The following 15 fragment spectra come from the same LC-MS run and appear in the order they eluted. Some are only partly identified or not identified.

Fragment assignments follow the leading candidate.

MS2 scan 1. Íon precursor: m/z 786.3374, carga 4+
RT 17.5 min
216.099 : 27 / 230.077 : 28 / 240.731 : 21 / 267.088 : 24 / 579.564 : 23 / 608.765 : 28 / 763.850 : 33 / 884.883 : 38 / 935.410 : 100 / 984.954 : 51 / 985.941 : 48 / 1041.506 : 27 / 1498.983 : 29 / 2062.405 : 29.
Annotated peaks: 884.883 [y16++], 935.410 [y17++ +T], 984.954 [y18++ +V], 1041.506 [y19++ +L], 230.077 [b2 +ND], 216.099 [int SQ]
Candidate: NDEENEDSQLVTNEGSDKDASTKDENMK (60%)
Neutral mass: 3141.320 Da

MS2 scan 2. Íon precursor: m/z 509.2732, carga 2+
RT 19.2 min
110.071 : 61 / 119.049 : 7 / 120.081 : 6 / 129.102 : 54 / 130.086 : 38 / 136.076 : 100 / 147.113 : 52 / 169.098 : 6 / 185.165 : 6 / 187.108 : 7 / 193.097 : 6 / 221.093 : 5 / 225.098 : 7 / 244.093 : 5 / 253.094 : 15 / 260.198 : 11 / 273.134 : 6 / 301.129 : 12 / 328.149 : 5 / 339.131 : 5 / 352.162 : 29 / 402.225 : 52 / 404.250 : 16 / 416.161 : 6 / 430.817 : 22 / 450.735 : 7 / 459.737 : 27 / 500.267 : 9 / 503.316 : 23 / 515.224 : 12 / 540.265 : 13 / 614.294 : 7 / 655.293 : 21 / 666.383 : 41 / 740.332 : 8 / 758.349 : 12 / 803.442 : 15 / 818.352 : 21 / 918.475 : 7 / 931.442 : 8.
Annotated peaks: nothing assigned
Candidate: unidentified
Neutral mass: 1016.532 Da

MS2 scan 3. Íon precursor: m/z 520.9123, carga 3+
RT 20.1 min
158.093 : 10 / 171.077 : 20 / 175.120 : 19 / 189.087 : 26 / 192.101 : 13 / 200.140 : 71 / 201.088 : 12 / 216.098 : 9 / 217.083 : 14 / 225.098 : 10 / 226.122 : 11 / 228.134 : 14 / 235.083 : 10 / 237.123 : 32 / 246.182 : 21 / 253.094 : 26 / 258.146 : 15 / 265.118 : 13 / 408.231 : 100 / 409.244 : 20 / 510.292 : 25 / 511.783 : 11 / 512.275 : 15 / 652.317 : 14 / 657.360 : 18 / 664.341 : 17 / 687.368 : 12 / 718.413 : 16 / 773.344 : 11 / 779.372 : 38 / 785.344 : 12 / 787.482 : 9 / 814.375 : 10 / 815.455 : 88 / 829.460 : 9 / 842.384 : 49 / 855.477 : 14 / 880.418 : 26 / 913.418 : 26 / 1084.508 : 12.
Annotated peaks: 246.182 [y2 +VK], 409.244 [y3 +Y], 510.292 [y4 +T], 657.360 [y5 +F], 217.083 [b2 +TD], 189.087 [a2]
Candidate: TDDKNDNTFTYVK (90%)
Error: +3.0 ppm
Neutral mass: 1559.715 Da
Order not fixed by the main ion series: T1-D2, D3-T8, V12-K13

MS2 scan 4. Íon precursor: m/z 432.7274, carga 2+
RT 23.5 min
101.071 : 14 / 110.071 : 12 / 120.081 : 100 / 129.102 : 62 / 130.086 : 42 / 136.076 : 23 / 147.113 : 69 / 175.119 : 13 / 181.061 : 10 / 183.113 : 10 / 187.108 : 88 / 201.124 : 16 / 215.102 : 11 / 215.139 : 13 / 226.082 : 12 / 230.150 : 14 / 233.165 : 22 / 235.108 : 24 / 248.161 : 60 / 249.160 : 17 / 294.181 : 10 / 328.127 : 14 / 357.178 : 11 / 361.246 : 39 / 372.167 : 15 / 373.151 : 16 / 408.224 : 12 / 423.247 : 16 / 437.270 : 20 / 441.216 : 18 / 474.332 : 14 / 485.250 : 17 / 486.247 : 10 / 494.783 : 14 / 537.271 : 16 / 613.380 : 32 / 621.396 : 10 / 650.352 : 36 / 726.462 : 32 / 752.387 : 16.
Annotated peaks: nothing assigned
Candidate: no reliable match
Neutral mass: 863.440 Da

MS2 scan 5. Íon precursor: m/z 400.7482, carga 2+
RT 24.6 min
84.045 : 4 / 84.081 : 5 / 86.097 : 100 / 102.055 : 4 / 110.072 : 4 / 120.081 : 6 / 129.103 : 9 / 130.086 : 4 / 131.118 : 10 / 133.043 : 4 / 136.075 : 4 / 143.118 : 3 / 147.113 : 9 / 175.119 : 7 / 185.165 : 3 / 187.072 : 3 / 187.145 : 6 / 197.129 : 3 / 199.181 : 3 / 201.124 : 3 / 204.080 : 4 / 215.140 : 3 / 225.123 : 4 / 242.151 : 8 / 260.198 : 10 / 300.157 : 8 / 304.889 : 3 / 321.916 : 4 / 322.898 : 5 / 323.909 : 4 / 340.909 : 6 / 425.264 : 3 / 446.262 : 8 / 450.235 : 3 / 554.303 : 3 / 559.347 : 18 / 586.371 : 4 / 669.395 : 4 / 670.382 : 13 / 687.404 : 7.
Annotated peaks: 147.113 [y1 +K], 260.198 [y2 +L], 446.262 [y4 +GE], 559.347 [y5 +I], 687.404 [y6 +Q], 242.151 [b2 +IQ], 129.103 [y1-H2O], 130.086 [y1-NH3], 669.395 [y6-H2O], 670.382 [y6-NH3], 225.123 [b2-NH3], 187.072 [int GE], 300.157 [int IGE], 84.045 [Imm-E-H2O], 84.081 [Imm-K-NH3], 86.097 [Imm-L/I], 102.055 [Imm-E]
Candidate: IQIGELK (90%)
Error: +1.9 ppm
Neutral mass: 799.482 Da
Order not fixed by the main ion series: G4-E5

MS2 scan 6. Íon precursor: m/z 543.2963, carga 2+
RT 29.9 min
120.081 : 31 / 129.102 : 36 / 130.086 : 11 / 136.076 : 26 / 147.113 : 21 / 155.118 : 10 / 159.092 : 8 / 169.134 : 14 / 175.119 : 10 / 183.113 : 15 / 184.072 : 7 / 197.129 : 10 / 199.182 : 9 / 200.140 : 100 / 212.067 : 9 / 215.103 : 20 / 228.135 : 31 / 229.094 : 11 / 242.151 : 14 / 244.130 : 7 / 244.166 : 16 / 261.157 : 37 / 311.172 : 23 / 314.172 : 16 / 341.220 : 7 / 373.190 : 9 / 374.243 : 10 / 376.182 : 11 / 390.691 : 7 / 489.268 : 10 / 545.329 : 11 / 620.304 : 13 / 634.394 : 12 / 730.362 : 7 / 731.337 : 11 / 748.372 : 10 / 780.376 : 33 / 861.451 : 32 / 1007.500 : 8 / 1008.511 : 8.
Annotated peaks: nothing assigned
Candidate: none found
Neutral mass: 1084.578 Da

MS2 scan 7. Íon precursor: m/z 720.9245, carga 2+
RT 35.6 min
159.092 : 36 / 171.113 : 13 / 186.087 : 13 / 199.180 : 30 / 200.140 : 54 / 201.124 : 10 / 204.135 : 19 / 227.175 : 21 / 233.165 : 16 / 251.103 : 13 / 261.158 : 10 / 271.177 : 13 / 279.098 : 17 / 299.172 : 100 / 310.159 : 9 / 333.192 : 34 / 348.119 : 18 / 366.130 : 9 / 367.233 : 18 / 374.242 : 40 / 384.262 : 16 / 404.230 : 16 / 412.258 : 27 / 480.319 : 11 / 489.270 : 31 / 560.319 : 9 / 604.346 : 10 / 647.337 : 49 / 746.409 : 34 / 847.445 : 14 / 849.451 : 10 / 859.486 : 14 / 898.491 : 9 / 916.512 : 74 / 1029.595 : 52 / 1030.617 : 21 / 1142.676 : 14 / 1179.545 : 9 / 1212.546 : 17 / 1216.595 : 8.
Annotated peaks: nothing assigned
Candidate: unassigned
Neutral mass: 1439.834 Da

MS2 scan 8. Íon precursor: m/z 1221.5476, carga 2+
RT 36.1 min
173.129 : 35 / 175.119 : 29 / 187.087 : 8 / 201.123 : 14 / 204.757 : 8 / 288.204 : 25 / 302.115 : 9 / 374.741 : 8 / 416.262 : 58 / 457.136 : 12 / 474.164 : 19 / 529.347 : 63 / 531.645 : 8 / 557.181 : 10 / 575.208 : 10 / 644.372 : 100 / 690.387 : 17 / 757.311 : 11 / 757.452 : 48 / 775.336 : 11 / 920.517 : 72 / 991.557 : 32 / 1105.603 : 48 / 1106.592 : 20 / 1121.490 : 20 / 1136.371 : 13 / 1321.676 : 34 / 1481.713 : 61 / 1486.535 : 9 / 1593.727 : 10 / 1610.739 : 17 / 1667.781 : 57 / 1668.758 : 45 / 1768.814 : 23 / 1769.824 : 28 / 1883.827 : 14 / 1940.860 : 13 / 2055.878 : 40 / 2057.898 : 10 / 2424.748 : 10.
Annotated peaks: nothing assigned
Candidate: no reliable match
Neutral mass: 2441.081 Da

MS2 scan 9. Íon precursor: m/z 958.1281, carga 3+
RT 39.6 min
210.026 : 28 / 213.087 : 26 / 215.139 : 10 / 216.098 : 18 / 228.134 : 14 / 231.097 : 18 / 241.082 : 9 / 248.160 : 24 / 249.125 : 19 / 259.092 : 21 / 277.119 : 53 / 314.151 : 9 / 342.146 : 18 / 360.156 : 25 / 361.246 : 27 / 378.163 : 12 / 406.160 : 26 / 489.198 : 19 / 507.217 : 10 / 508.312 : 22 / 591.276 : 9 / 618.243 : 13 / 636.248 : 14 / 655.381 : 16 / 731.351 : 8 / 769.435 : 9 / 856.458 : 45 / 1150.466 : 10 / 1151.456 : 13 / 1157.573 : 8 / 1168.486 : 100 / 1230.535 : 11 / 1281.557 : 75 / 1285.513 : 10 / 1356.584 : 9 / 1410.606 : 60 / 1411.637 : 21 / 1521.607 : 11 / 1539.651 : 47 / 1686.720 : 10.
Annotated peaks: nothing assigned
Candidate: unidentified
Neutral mass: 2871.362 Da

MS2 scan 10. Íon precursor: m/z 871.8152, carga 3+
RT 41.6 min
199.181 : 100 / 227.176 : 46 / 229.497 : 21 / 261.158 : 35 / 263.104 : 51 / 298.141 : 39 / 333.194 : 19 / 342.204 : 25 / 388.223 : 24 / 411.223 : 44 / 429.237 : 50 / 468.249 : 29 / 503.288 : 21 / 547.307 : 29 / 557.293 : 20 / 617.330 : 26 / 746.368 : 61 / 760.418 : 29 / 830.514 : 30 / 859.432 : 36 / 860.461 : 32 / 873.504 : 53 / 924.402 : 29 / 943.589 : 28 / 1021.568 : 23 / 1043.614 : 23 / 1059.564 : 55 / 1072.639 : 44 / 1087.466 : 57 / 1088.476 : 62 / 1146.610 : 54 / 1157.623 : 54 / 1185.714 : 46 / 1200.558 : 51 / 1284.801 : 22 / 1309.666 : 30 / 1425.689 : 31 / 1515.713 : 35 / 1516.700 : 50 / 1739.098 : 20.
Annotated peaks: nothing assigned
Candidate: unknown
Neutral mass: 2612.424 Da

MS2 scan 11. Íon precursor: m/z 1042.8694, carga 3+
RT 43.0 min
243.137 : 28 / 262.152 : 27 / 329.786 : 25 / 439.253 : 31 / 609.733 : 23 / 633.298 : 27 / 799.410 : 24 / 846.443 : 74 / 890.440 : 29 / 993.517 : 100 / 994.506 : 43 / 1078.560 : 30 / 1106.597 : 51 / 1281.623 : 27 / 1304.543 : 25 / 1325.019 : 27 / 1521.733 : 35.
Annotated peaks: 846.443 [y8], 993.517 [y9 +F], 1106.597 [y10 +L], 243.137 [b2 +EL], 1281.623 [b11]
Candidate: ELLESDDKFGFIIVDGNGALFGTIQGNTR (60%)
Neutral mass: 3125.586 Da

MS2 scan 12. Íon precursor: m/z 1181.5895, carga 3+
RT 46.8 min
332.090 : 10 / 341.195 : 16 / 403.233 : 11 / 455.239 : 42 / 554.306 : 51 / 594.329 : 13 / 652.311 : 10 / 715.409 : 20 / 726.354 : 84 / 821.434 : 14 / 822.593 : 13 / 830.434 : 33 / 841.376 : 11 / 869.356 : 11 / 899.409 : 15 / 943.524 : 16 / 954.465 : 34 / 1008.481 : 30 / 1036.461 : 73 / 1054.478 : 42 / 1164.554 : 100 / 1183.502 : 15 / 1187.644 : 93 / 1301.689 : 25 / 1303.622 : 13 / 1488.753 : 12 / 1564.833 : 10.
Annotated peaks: 403.233 [y3 +IDR], 715.409 [y6 +LQA], 830.434 [y7 +D], 943.524 [y8 +I], 1187.644 [y10 +PF], 594.329 [y10++], 1301.689 [y11 +N]
Candidate: AGGLGINLTAANHVIMYDEDWNPFIDLQAIDR (60%)
Neutral mass: 3541.747 Da

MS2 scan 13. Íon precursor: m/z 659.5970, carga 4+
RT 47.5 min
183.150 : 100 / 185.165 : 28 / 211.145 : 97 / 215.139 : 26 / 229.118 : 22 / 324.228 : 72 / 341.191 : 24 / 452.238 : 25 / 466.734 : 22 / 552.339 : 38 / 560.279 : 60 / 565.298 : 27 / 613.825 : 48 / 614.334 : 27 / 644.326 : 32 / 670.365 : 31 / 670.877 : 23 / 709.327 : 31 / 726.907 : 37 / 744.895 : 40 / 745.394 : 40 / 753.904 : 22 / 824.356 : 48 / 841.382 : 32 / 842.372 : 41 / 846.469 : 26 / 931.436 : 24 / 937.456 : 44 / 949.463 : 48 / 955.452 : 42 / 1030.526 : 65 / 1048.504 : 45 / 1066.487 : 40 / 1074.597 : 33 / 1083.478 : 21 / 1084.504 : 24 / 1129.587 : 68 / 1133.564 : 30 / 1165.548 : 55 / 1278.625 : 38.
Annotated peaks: nothing assigned
Candidate: no peptide assigned
Neutral mass: 2634.359 Da

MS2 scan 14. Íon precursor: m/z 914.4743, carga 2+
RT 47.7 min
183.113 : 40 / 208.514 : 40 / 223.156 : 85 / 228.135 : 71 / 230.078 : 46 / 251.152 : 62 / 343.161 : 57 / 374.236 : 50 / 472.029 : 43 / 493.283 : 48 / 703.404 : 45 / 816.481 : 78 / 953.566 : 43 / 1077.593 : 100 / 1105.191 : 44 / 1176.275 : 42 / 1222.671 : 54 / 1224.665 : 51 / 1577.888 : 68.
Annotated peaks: 374.236 [y3 +NIK], 703.404 [y6 +TDL], 816.481 [y7 +L], 1077.593 [y9 +NF], 1224.665 [y10 +F], 228.135 [b2 +LN], 343.161 [b3 +D], 230.078 [int ND]
Candidate: LNDNFFNFLTDLNIK (98%)
Error: +7.5 ppm
Neutral mass: 1826.934 Da
Order not fixed by the main ion series: L1-N2, N4-F5, N7-F8, T10-L12, N13-K15

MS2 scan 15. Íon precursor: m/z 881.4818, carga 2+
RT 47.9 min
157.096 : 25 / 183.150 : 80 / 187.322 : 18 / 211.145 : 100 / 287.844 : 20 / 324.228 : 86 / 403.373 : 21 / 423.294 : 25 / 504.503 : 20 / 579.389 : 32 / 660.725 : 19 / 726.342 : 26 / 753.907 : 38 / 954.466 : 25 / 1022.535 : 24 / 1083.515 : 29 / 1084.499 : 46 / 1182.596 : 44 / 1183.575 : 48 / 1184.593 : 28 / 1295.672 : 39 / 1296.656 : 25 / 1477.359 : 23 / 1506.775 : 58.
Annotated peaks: nothing assigned
Candidate: unknown
Neutral mass: 1760.949 Da

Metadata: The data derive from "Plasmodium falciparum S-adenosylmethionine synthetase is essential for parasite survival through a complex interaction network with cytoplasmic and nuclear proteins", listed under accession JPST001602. Biotin labelling (50 µM); streptavidin bead enrichment; SP3 tryptic digestion; nanoLC on HSS-T3 C18 with a 40-min gradient; Orbitrap Exploris 480 positive-mode DDA Top10; label-free quantification in MaxQuant; three technical replicates. Sample details: organism: Plasmodium falciparum; strain: NF54; extract: streptavidin pull-down of biotinylated proteins; method: nanoLC-MS/MS Orbitrap Exploris 480 DDA positive mode. Proteins were subjected to digestion with trypsin. The peptide ions were fragmented by HCD.